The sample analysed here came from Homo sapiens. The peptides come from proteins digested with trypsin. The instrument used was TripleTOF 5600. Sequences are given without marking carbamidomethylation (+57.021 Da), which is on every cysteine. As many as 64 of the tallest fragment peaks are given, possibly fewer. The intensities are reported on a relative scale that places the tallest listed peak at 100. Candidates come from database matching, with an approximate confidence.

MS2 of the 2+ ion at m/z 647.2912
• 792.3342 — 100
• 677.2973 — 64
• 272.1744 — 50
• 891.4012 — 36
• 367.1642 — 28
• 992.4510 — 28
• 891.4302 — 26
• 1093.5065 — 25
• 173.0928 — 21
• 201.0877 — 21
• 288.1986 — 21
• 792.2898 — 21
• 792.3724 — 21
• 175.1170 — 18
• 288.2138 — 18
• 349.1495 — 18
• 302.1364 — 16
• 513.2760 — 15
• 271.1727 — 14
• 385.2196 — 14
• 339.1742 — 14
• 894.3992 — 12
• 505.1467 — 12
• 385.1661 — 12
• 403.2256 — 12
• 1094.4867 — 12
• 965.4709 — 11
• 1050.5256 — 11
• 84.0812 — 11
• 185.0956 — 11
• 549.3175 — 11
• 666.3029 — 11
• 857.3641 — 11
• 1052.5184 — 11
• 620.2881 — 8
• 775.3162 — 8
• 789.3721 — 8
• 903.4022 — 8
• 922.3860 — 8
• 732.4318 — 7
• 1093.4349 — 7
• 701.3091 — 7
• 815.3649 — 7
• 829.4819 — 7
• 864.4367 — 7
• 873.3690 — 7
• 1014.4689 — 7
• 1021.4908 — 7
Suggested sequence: EATTVDCNDLR 0.99
Calculated mass: 1292.5667 Da
Intensity explained: 49%
Cleavages seen: 8 of 10
Species: Homo sapiens
Observed mass: 1292.568 Da
Residues the ladder does not order: E1-A2, C7-N8
Peak identities: 173.0928 -> a2; 175.1170 -> y1; 201.0877 -> b2; 271.1727 -> y2-NH3; 288.1986 -> y2; 302.1364 -> b3; 385.1661 -> b4-H2O; 385.2196 -> y3-H2O; 403.2256 -> y3; 677.2973 -> y5; 775.3162 -> y6-NH3; 792.3342 -> y6; 891.4012 -> y7; 992.4510 -> y8; 1093.5065 -> y9